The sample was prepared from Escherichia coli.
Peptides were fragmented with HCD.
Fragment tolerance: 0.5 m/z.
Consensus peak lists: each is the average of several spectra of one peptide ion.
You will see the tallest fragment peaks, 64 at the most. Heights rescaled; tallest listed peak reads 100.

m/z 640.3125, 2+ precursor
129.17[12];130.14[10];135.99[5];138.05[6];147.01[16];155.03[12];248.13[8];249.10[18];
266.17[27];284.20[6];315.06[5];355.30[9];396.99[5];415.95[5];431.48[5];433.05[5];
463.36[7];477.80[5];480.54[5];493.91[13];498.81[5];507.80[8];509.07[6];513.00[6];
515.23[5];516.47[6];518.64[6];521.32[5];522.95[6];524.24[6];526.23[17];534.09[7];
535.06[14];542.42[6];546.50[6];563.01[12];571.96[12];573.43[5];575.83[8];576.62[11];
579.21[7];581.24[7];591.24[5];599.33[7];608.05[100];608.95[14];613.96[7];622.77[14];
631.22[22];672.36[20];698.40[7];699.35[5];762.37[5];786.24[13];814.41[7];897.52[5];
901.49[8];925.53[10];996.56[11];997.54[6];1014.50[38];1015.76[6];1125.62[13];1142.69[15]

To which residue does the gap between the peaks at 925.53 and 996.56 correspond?
Peak-to-peak difference 71.03; matches alanine (A), residue mass 71.04.

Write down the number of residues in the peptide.
Its length is 11 residues.

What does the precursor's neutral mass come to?
1278.610 Da, found by subtracting 1.00728 from the m/z and multiplying the difference by 2.

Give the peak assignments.
147.01	y1
284.20	y2
355.30	y3
672.36	y6
786.24	y7
901.49	y8
1014.50	y9
507.80	y9^2+
1142.69	y10
571.96	y10^2+
266.17	b2
608.05	b5
762.37	b7
925.53	b8
996.56	b9
129.17	y1-H2O
1125.62	y10-NH3
563.01	y10-H2O^2+
248.13	b2-H2O
249.10	b2-NH3
591.24	b5-NH3
897.52	a8
631.22	precursor-H2O^2+
135.99	imm Y
608.95	b5 isotope

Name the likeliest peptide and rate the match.
HQIDNPGYAHK
Estimated probability: 99%